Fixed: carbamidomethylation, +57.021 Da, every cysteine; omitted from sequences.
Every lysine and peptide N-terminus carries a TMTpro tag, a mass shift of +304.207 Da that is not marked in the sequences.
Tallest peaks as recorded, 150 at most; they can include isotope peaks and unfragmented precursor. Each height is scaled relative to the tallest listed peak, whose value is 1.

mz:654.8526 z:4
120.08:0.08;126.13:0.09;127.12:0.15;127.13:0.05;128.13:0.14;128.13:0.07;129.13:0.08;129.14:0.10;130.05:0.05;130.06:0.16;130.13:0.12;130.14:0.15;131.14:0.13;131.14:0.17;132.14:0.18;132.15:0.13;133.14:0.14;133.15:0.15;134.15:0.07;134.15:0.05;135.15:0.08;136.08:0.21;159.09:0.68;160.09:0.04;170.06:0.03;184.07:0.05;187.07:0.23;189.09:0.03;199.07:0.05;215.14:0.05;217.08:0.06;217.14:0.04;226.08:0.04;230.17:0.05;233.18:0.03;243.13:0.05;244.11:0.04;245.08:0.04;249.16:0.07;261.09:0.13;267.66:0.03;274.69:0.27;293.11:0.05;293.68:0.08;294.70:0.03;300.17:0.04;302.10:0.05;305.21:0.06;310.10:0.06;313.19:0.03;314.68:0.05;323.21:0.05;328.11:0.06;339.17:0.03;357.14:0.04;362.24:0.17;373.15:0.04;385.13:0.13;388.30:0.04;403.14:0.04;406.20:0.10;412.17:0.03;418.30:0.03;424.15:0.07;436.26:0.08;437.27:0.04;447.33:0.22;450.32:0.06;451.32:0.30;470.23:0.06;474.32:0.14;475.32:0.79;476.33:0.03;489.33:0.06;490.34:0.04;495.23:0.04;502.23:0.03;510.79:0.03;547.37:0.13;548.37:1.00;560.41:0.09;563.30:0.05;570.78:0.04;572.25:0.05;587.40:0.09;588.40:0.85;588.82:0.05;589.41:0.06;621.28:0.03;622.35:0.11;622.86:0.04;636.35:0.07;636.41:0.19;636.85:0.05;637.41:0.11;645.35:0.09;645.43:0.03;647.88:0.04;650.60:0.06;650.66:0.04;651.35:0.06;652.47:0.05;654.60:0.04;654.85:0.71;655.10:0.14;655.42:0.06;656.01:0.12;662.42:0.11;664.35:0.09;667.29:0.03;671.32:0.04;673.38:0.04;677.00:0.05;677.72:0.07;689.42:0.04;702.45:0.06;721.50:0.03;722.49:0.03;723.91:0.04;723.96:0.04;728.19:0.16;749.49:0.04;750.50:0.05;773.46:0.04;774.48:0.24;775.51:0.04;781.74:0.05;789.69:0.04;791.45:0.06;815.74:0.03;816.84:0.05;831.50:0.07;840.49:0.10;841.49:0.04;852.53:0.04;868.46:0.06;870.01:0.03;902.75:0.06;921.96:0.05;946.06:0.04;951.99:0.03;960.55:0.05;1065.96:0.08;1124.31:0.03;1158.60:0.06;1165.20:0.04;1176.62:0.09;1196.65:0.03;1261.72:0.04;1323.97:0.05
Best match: GIIWGEDTLMEYLENPK (99%)
Modified residues: only the fixed ones; Formula: C107[13C]14H188N22[15N]4O35S; Matched intensity: 65%; Protein match: Cytochrome c (CYCS, P99999); Protein positions: 57-73; Observed mass: 2615.381 Da; Residues the ladder does not order: D7-T8, E11-L13
Annotation: y1 = 451.32, y2 = 548.37, y2++ = 274.69, y3 = 662.42, y4 = 791.45, y7 = 1196.65, y8++ = 664.35, y13++ = 921.96, b1 = 362.24, b2 = 475.32, b3 = 588.40, b4 = 774.48, b5 = 831.50, b6 = 960.55, b8 = 1176.62, y4-H2O = 773.46, b8-H2O = 1158.60, a2 = 447.33, a3 = 560.41, p-NH3++++ = 650.60, p++++ = 654.85, internal DT-CO = 189.09, internal DT-H2O = 199.07, internal TL = 215.14, internal DT = 217.08, internal LE = 243.13, internal WG = 244.11, internal ED = 245.08, internal ME = 261.09, internal EY = 293.11, internal IW = 300.17, internal GED = 302.10, internal WGE = 373.15, internal GEDT = 403.14, internal EYL = 406.20, internal MEY = 424.15, immonium Y = 136.08, immonium W = 159.09, tag ion = 305.21, reporter = 126.13, reporter = 127.12, reporter = 127.13, reporter = 128.13, reporter = 128.13, reporter = 129.13, reporter = 129.14, reporter = 130.13, reporter = 130.14, reporter = 131.14, reporter = 131.14, reporter = 132.14, reporter = 132.15, reporter = 133.14, reporter = 133.15, reporter = 134.15, reporter = 134.15, reporter = 135.15, immonium W isotope = 160.09, b2 isotope = 476.33, b3 isotope = 589.41, p++++ isotope = 655.10

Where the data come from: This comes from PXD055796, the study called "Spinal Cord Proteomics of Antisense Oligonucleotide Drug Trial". The sample analysed here came from Homo sapiens. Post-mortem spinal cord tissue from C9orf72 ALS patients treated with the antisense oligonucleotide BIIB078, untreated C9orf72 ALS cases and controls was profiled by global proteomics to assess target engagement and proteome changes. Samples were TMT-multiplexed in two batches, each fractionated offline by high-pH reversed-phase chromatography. The sample: run type: fraction series; material: spinal cord tissue; extract: high-pH reversed-phase peptide fraction; fraction: 87. Digest: trypsin. Setup: Orbitrap Astral, HCD.